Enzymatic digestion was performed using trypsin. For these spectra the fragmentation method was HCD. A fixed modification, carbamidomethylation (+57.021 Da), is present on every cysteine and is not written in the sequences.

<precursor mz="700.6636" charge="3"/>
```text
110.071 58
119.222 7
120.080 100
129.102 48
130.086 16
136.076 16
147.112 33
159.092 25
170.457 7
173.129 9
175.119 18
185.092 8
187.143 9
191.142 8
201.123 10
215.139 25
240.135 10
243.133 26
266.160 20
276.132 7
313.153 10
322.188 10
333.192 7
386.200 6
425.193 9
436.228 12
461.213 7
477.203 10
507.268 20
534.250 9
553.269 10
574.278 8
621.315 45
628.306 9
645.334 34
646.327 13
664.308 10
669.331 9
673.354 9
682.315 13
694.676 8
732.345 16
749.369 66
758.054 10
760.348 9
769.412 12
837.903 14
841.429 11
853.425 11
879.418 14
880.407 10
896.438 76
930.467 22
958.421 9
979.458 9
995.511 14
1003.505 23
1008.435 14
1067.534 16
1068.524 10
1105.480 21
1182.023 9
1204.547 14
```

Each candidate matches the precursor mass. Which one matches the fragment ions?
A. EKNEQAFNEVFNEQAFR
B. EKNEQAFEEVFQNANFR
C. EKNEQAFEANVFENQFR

B: EKNEQAFEEVFQNANFR. Matched b and y ions by option: 2 for A, 10 for B and 2 for C.

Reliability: very high, 99%
Ions assigned: 175.119: y(1); 322.188: y(2); 436.228: y(3); 507.268: y(4); 621.315: y(5); 749.369: y(6); 896.438: y(7); 995.511: y(8); 1105.480: b(9); 1204.547: b(10); 732.345: y(6)-NH3; 879.418: y(7)-NH3; 240.135: b(2)-H2O; 682.315: b(6)-H2O; 958.421: b(8)-H2O; 276.132: internal FQ; 461.213: internal FQNA; 120.080: immonium F